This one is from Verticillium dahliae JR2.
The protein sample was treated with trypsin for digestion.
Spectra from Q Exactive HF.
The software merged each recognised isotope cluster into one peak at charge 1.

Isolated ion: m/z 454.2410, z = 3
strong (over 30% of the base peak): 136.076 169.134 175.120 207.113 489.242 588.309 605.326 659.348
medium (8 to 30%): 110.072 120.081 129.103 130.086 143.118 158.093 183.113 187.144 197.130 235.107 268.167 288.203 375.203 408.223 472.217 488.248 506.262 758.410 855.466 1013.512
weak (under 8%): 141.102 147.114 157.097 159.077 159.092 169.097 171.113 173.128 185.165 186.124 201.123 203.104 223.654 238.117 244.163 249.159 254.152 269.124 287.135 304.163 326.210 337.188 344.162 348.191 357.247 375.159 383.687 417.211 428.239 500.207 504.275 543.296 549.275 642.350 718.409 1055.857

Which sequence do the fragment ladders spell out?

Since the precursor at m/z 454.2410 has charge 3+, its neutral mass is 1359.701 Da.

The y ladder begins at 19.018 (water plus a proton) and is read from the C-terminus:
y1 175.120: +156.102 = R
y2 304.163: +129.043 = E
y3 375.203: +71.040 = A
y4 489.242: +114.039 = N
y5 588.309: +99.067 = V
y6 659.348: +71.039 = A
y7 758.410: +99.062 = V
y8 855.466: +97.056 = P
Last y -> MH+ (whole peptide): 505.24 = an unassigned stretch

Reading the b ions from the N-terminus, with a proton (1.007) as the start:
b2 235.107: +234.100 = possibly A + Y, or F + S, or H + P (order not shown)
b3 348.191: +113.084 = L/I
b5 506.262: +158.071 = possibly A + S, or G + T (order not shown)

Result: [234.100 Da]L[158.071 Da]PVAVNAER, incomplete where a mass is shown. Any L could be I.

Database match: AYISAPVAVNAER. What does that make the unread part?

234.100 Da is AY, whose residues add up to 234.100.
158.071 Da is SA, whose residues add up to 158.069.
Total: 1359.715 Da calculated, 1359.701 Da from the precursor.

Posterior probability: 0.90
Marked peaks:
ion	m/z
immonium Y	136.08
AP-28 internal	141.10
VA-28 internal	143.12
y1-17	158.09
SA internal	159.08
AP internal	169.10
PV-28 internal	169.13
VA internal	171.11
IS-28 internal	173.13
y1	175.12
IS-18 internal	183.11
PV internal	197.13
IS internal	201.12
a2	207.11
b2	235.11
APV internal	268.17
y2-17	287.14
y2	304.16
b3	348.19
y3	375.20
b4-18	417.21
y8(2+)	428.24
y4-17	472.22
b5-18	488.25
y4	489.24
b5	506.26
y5	588.31
y6	659.35
y7	758.41
y8	855.47